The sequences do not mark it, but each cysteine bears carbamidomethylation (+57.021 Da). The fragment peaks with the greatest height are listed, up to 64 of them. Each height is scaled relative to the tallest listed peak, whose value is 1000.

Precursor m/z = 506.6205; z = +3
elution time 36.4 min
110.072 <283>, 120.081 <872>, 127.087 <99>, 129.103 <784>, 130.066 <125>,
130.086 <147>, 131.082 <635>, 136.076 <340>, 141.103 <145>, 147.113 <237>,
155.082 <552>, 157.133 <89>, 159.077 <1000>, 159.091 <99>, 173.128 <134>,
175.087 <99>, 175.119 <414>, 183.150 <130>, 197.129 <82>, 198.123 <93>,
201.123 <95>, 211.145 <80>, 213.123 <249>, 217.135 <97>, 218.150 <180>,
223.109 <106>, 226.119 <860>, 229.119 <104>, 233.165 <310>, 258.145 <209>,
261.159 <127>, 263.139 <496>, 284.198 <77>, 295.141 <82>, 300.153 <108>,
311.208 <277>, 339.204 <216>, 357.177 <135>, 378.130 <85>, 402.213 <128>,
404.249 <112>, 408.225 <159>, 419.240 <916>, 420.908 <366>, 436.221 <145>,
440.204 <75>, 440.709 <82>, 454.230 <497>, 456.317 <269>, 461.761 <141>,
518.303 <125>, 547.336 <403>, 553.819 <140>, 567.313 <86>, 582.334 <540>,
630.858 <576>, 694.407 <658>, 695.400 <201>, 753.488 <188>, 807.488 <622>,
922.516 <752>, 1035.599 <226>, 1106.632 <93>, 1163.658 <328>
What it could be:
- SAVPGALDLFKPFR | 0.99
Mods: none; Calculated mass: 1516.8402 Da; Precursor error: -0.3 ppm; Intensity explained: 69%; Bond coverage: 11 of 13; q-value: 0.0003; Species: Trichuris suis; Residues the ladder does not order: S1-A2, P12-F13
Matched peaks: imm F = 120.08, int PG-CO = 127.09, a2 = 131.08, int PG = 155.08, b2 = 159.08, y1 = 175.12, int VP = 197.13, int LD-CO = 201.12, int PGA = 226.12, int LD = 229.12, int LF-CO = 233.17, b3 = 258.15, int LF = 261.16, int ALD = 300.15, int PGAL = 339.20, int GALD = 357.18, y3-NH3 = 402.21, y6(2+) = 404.25, y3 = 419.24, y11(3+) = 420.91, int PGALD = 454.23, y7(2+) = 461.76, y8(2+) = 518.30, y4 = 547.34, y9(2+) = 553.82, int PGALDL = 567.31, y10(2+) = 582.33, y11(2+) = 630.86, y5 = 694.41, y6 = 807.49, y7 = 922.52, y8 = 1035.60, y9 = 1106.63, y10 = 1163.66

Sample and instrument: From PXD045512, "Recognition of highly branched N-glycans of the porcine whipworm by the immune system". The sample material stems from Trichuris suis. The protease here was trypsin. Tandem mass spectra were obtained on Q Exactive.